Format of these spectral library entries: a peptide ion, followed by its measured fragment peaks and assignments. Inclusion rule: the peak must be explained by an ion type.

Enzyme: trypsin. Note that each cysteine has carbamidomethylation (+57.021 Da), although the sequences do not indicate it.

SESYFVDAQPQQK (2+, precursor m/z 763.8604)
101.071 9 Imm-Q
102.055 8 Imm-E
120.081 38 Imm-F
129.102 19 y1-H2O
130.086 7 y1-NH3
136.076 40 Imm-Y
147.113 9 y1
159.076 3 internal DA-CO
187.071 4 internal DA
189.087 39 a2
198.123 5 internal QP-CO
199.071 9 b2-H2O
200.103 4 internal AQ
215.103 3 internal VD
217.082 67 b2
219.149 9 internal FV-CO
223.107 33 internal SY-CO
226.118 28 internal QP
247.144 5 internal FV
251.102 19 internal SY
257.124 4 internal QQ
257.160 11 y2-H2O
258.144 19 y2-NH3
275.171 21 y2
283.143 10 internal YF-CO
286.103 46 b3-H2O
286.138 4 internal VDA
304.113 29 b3
311.138 6 internal YF
315.130 7 internal DAQ
354.177 26 internal QPQ
362.169 6 internal FVD
380.161 3 internal SYF-H2O
385.218 6 y3-H2O
386.202 9 y3-NH3
398.171 8 internal SYF
403.229 4 y3
414.197 4 internal VDAQ
433.207 3 internal FVDA
449.165 11 b4-H2O
482.271 5 y4-H2O
483.254 10 y4-NH3
500.282 100 y4
596.232 2 b5-H2O
611.313 9 y5-NH3
699.377 12 y6
814.403 22 y7
913.473 14 y8
1060.540 11 y9
Match confidence: secure, 99%

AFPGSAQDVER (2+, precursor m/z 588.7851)
101.071 24 Imm-Q
102.055 15 Imm-E
112.087 9 Imm-R-NH3
120.081 100 Imm-F
158.092 6 y1-NH3
175.119 40 y1
191.118 45 a2
219.112 5 b2
224.102 6 internal PGS-H2O
242.113 19 internal PGS
304.161 6 y2
313.150 5 internal PGSA
343.160 76 internal QDV
403.229 24 y3
441.207 4 internal PGSAQ
470.726 7 y9-H2O++
479.732 43 y9++
518.256 14 y4
556.235 6 internal PGSAQD
628.300 12 y5-H2O
629.290 4 y5-NH3
646.316 14 y5
717.351 14 y6
804.382 30 y7
843.393 5 y8-H2O
844.382 4 y8-NH3
861.404 75 y8
958.457 33 y9
Match confidence: secure, 99%

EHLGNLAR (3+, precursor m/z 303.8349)
102.056 8 a1
110.072 70 Imm-H
112.087 10 Imm-R-NH3
158.093 23 y1-NH3
175.119 68 y1
229.130 13 y2-NH3
239.114 6 a2
246.156 100 y2
249.099 8 b2-H2O
251.150 4 internal HL
267.109 10 b2
308.172 14 internal HLG
359.240 7 y3
437.216 7 b4
473.284 4 y4
551.260 5 b5
Match confidence: secure, 98%